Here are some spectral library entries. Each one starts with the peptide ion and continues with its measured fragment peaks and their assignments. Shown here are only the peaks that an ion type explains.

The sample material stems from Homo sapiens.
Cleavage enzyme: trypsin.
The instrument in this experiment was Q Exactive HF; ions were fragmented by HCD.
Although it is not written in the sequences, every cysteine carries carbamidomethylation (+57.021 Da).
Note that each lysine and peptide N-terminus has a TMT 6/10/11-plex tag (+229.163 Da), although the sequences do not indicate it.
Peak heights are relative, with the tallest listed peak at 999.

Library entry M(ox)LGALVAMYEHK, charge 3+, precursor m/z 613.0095
110.072, 713 [immonium H]
136.076, 635 [immonium Y]
171.113, 38 [internal-LG]
175.090, 37 [internal-AM-CO]
185.128, 25 [internal-AL]
185.165, 27 [internal-LV-CO]
203.085, 27 [internal-AM]
213.160, 26 [internal-LV]
230.170, 861 [tag ion]
242.150, 50 [internal-LGA]
249.098, 72 [internal-EH-H2O]
257.171, 385 [y2²⁺]
265.118, 68 [internal-YE-CO]
267.109, 75 [internal-EH]
267.116, 98 [internal-MY-CO]
293.113, 48 [internal-YE]
295.111, 28 [internal-MY]
312.687, 114 [y3-H2O²⁺]
321.692, 32 [y3²⁺]
359.249, 24 [y1-NH3]
376.276, 999 [y1]
377.206, 99 [b1]
403.224, 47 [y4²⁺]
426.291, 39 [b2-CH4SO]
430.172, 26 [internal-YEH]
468.744, 29 [y5²⁺]
483.313, 158 [b3-CH4SO]
490.291, 51 [b2]
495.324, 45 [y2-H2O]
504.262, 26 [y6²⁺]
513.335, 768 [y2]
547.312, 165 [b3]
554.350, 634 [b4-CH4SO]
590.353, 72 [a4]
618.348, 757 [b4]
624.367, 153 [y3-H2O]
642.377, 235 [y3]
667.434, 698 [b5-CH4SO]
703.437, 78 [a5]
731.432, 753 [b5]
766.503, 387 [b6-CH4SO]
802.506, 38 [a6]
805.441, 252 [y4]
830.501, 216 [b6]
837.540, 380 [b7-CH4SO]
901.539, 164 [b7]
936.481, 94 [y5]
968.580, 79 [b8-CH4SO]
1007.519, 127 [y6]
1032.578, 31 [b8]
1106.583, 27 [y7]
ID confidence: 0.99

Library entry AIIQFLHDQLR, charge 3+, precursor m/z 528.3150
110.072, 820 [immonium H]
112.087, 37 [immonium R-NH3]
120.081, 806 [immonium F]
158.093, 113 [y1-NH3]
175.119, 304 [y1]
230.170, 632 [tag ion]
242.150, 46 [internal-IQ]
244.093, 108 [internal-DQ]
251.150, 83 [internal-LH]
253.093, 187 [internal-HD]
271.177, 50 [y2-NH3]
273.212, 160 [a1]
288.203, 50 [y2]
301.207, 555 [b1]
334.678, 143 [y5²⁺]
366.177, 30 [internal-LHD]
381.152, 73 [internal-HDQ]
386.297, 193 [a2]
398.252, 57 [y3-H2O]
399.235, 42 [y3-NH3]
414.291, 999 [b2]
416.262, 385 [y3]
494.236, 55 [internal-LHDQ]
499.381, 76 [a3]
514.262, 29 [y4-NH3]
531.289, 327 [y4]
627.440, 86 [a4]
651.321, 66 [y5-NH3]
655.435, 603 [b4]
668.348, 387 [y5]
774.507, 49 [a5]
781.433, 126 [y6]
802.504, 114 [b5]
928.501, 74 [y7]
ID confidence: 0.99

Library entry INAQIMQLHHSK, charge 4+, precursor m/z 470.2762
110.072, 999 [immonium H]
200.103, 36 [internal-AQ]
223.155, 45 [y2-H2O²⁺]
225.098, 24 [internal-HS]
230.170, 513 [tag ion]
247.130, 33 [internal-HH-CO]
251.150, 75 [internal-LH]
260.106, 110 [internal-MQ]
275.125, 69 [internal-HH]
291.682, 47 [y3-H2O²⁺]
300.687, 123 [y3²⁺]
315.258, 118 [a1]
343.254, 311 [b1]
360.211, 30 [y4-H2O²⁺]
369.216, 99 [y4²⁺]
373.191, 77 [internal-QIM]
376.276, 269 [y1]
379.209, 28 [internal-QLH]
429.303, 45 [a2]
445.297, 24 [y2-H2O]
457.297, 593 [b2]
463.308, 446 [y2]
481.273, 24 [y6-NH3²⁺]
500.340, 116 [a3]
510.250, 24 [internal-MQLH]
528.334, 200 [b3]
555.309, 52 [y7²⁺]
582.357, 40 [y3-H2O]
600.367, 373 [y3]
628.397, 55 [a4]
639.366, 28 [b4-NH3]
656.393, 190 [b4]
737.427, 85 [y4]
769.478, 25 [b5]
850.511, 25 [y5]
ID confidence: 0.99

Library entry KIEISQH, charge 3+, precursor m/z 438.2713
110.072, 999 [immonium H]
156.077, 573 [y1]
215.139, 15 [internal-IE-CO]
230.170, 240 [tag ion]
243.134, 19 [internal-IE]
266.125, 12 [y2-H2O]
267.109, 56 [y2-NH3]
294.217, 77 [b1²⁺]
350.759, 57 [b2²⁺]
354.140, 19 [y3-NH3]
406.275, 11 [b3-H2O²⁺]
415.281, 677 [b3²⁺]
471.823, 87 [b4²⁺]
506.334, 126 [b5-H2O²⁺]
515.339, 94 [b5²⁺]
579.367, 17 [b6²⁺]
587.428, 38 [b1]
700.510, 11 [b2]
801.557, 15 [a3]
829.555, 55 [b3]
ID confidence: 0.90

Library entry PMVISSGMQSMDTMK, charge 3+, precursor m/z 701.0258
161.074, 46 [internal-GM-CO]
189.069, 49 [internal-GM]
191.085, 49 [internal-SM-CO]
198.087, 89 [internal-QS-H2O]
199.071, 73 [internal-DT-H2O]
216.098, 42 [internal-QS]
217.082, 49 [internal-DT]
219.080, 46 [internal-SM]
230.170, 999 [tag ion]
260.106, 33 [internal-MQ]
359.249, 43 [y1-NH3]
376.276, 891 [y1]
430.268, 69 [a2]
458.263, 310 [b2]
507.316, 323 [y2]
529.337, 148 [a3]
557.332, 782 [b3]
608.364, 380 [y3]
670.416, 374 [b4]
705.380, 73 [y4-H2O]
723.391, 300 [y4]
739.438, 65 [b5-H2O]
757.448, 206 [b5]
826.470, 140 [b6-H2O]
844.480, 129 [b6]
854.431, 109 [y5]
873.505, 35 [a7]
883.491, 216 [b7-H2O]
901.502, 516 [b7]
941.463, 123 [y6]
1004.545, 58 [a8]
1032.543, 141 [b8]
ID confidence: 0.99